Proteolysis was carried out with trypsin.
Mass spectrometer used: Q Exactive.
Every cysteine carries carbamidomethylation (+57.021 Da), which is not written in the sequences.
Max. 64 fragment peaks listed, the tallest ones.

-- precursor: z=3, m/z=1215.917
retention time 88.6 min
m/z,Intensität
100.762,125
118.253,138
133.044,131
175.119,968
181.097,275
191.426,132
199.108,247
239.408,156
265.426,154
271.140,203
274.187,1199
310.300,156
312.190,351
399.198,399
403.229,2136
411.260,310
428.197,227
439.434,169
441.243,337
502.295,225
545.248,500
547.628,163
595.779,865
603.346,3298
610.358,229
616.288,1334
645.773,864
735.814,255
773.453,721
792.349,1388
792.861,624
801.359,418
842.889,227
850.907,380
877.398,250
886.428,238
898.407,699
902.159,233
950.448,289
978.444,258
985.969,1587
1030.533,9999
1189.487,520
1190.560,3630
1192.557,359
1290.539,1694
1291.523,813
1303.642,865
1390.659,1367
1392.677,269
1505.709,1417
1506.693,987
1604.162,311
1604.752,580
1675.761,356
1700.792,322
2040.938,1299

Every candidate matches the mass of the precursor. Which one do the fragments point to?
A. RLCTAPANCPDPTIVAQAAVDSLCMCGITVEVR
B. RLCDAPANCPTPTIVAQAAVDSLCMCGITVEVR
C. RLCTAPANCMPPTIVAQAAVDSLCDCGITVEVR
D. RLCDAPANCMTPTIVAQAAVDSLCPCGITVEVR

D. b and y ions that find a matching peak: 6 for A, 9 for B, 6 for C and 25 for D.

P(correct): 0.99
Peak labels: 175.12: y1 +R, 274.19: y2 +V, 403.23: y3 +E, 502.30: y4 +V, 603.35: y5 +T, 773.45: y7 +GI, 1030.53: y9 +PC, 1190.56: y10 +C, 595.78: y10 2+, 1303.64: y11 +L, 1390.66: y12 +S, 1505.71: y13 +D, 1604.75: y14 +V, 545.25: b4, 616.29: b5 +A, 898.41: b8 +PAN, 1189.49: b10 +CM, 1290.54: b11 +T, 645.77: b11 2+, 801.36: b14 2+ +PTI, 1700.79: b15 +V, 850.91: b15 2+, 886.43: b16 2+ +A, 950.45: b17 2+ +Q, 985.97: b18 2+ +A, 735.81: b13-H2O 2+, 792.35: b14-H2O 2+, 792.86: b14-NH3 2+, 877.40: b16-H2O 2+, 181.10: internal TP-H2O, 199.11: internal TP, 271.14: internal AQA, 312.19: internal PTI, 411.26: internal PTIV, 428.20: internal PCGI, 610.36: internal PTIVAQ, 133.04: immonium C(cam)